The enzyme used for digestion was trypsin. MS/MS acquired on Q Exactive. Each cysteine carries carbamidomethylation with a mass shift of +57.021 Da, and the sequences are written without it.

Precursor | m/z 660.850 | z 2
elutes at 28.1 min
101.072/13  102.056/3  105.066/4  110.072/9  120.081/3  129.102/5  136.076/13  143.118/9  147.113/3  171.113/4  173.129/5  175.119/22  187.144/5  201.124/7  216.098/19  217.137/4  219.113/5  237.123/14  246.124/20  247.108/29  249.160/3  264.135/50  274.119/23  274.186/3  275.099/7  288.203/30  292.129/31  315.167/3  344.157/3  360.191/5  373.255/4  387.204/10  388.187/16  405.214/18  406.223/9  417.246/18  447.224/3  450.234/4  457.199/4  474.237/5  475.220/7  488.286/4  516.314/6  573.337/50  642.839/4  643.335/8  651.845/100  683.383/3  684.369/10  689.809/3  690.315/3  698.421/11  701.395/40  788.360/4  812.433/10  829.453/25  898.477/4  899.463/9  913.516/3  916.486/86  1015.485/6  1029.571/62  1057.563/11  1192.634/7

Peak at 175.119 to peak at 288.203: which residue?
The residue matching the gap of 113.084 is leucine or isoleucine (L/I), residue mass 113.084.

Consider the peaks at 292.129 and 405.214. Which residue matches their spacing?
Delta = 113.085; match: leucine or isoleucine (L/I) (residue mass 113.084).

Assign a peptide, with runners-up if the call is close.
QYLSQQGVEIR
Confidence in the match: secure, 99%

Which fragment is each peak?
651.845 prec-H2O 2+, 916.486 y_8, 1029.571 y_9, 264.135 a_2, 573.337 y_5, 701.395 y_6, 292.129 b_2, 288.203 y_2, 829.453 y_7, 274.119 b_2-H2O, 175.119 y_1, 216.098 internal SQ, 417.246 y_3, 405.214 b_3, 388.187 b_3-NH3, 136.076 Y immonium, 101.072 a_1, 812.433 y_7-NH3, 387.204 b_3-H2O, 684.369 y_6-NH3, 899.463 y_8-NH3, 406.223 y_7-H2O 2+, 201.124 internal LS, 275.099 b_2-NH3, 475.220 b_4-NH3, 1192.634 y_10, 516.314 y_4, 1015.485 b_9-H2O, 474.237 b_4-H2O, 173.129 internal LS-CO, 450.234 y_8-NH3 2+, 898.477 y_8-H2O, 788.360 b_7-NH3, 344.157 internal SQQ, 683.383 y_6-H2O, 102.056 E immonium

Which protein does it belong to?
Imidazole glycerol phosphate synthase subunit HisF (hisF, Q7N6I5), residues 246 to 256.

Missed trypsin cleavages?
Zero missed sites.